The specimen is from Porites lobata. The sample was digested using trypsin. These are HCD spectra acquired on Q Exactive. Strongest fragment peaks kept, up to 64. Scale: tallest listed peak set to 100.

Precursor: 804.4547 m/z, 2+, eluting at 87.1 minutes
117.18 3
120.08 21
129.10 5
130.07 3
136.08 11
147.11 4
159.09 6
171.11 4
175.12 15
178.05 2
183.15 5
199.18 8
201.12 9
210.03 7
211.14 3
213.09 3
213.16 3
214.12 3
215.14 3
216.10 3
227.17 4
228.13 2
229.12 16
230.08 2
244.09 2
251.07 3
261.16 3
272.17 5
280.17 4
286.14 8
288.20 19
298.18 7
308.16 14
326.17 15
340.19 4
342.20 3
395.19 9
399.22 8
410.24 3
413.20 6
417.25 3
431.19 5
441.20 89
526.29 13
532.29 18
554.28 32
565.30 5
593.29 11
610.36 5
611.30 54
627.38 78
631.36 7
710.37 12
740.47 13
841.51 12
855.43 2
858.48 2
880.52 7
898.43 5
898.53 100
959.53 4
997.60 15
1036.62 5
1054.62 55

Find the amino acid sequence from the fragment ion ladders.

Precursor (2+) at m/z 804.4547: neutral mass 1606.895 Da.

y series, read from the C-terminus, starting from water plus a proton (19.018):
y1 175.12: +156.10 = R
y2 288.20: +113.08 = L/I
y3 417.25: +129.05 = E
y5 627.38: +210.13 = a gap (could be L/I + P, in either order)
y6 740.47: +113.09 = L/I
y7 841.51: +101.04 = T
y8 898.53: +57.02 = G
y9 997.60: +99.07 = V
y10 1054.62: +57.02 = G
Whole peptide (MH+) minus the last y ion: 553.28 = a stretch that the mass alone does not identify

b series read N-terminus first; origin at a proton (1.007):
b2 213.09: +212.08 = a gap (could be D + P, in either order)
b3 326.17: +113.08 = L/I
b4 441.20: +115.03 = D
b5 554.28: +113.08 = L/I
b6 611.30: +57.02 = G
b7 710.37: +99.07 = V

These steps get as far as {212.08}LDLGVGTL{210.13}ELR, leaving the gaps open. I and L are not distinguished.

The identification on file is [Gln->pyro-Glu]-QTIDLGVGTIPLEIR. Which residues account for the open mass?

[Gln->pyro-Glu]-QT weighs 212.080, for the gap of 212.08.
PL weighs 210.137, for the gap of 210.13.
The whole peptide comes to 1606.893 Da, against 1606.895 measured.

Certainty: very high, 99%
Matched peaks: {"int(LG)": 171.11, "y1": 175.12, "int(IP-CO)": 183.15, "int(ID-CO)": 201.12, "int(IP)": 211.14, "b2": 213.09, "int(GVG)": 214.12, "int(TI)": 215.14, "int(ID)": 229.12, "int(DLG)": 286.14, "y2": 288.20, "a3": 298.18, "b3-H2O": 308.16, "b3": 326.17, "int(PLE)": 340.19, "int(IDL)": 342.20, "int(IDLG)": 399.22, "a4": 413.20, "y3": 417.25, "b4": 441.20, "a5": 526.29, "b5": 554.28, "b6-H2O": 593.29, "y5-NH3": 610.36, "b6": 611.30, "y5": 627.38, "b7": 710.37, "y6": 740.47, "y7": 841.51, "y8-H2O": 880.52, "y8": 898.53, "y9": 997.60, "y10-H2O": 1036.62, "y10": 1054.62}